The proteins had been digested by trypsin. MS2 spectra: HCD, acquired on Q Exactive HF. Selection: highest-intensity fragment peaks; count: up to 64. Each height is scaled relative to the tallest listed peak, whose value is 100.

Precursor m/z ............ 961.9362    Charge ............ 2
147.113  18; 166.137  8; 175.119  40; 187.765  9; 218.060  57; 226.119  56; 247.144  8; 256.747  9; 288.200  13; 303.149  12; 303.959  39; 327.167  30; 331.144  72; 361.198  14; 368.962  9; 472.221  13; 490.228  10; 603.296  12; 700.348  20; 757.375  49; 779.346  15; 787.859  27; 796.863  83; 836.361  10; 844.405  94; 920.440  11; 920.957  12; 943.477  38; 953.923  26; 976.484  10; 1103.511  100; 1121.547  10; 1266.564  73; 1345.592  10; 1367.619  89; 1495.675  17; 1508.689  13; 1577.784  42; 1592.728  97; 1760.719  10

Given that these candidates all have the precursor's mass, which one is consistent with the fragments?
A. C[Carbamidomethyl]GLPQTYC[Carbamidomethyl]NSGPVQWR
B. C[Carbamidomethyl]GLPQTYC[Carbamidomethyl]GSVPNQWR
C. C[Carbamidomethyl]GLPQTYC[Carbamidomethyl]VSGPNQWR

Choice C, C[Carbamidomethyl]GLPQTYC[Carbamidomethyl]VSGPNQWR. Match counts for b and y ions: 11 for A, 13 for B and 15 for C.

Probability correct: 0.99
Labelled peaks: 175.12 y1 | 218.06 b2 | 226.12 int(PQ) | 303.15 a3 | 327.17 int(PQT) | 331.14 b3 | 361.20 y2 | 490.23 int(PQTY) | 603.30 y4 | 700.35 y5 | 757.38 y6 | 787.86 y13-H2O++ | 796.86 y13++ | 844.41 y7 | 943.48 y8 | 1103.51 y9 | 1266.56 y10 | 1367.62 y11 | 1495.68 y12 | 1592.73 y13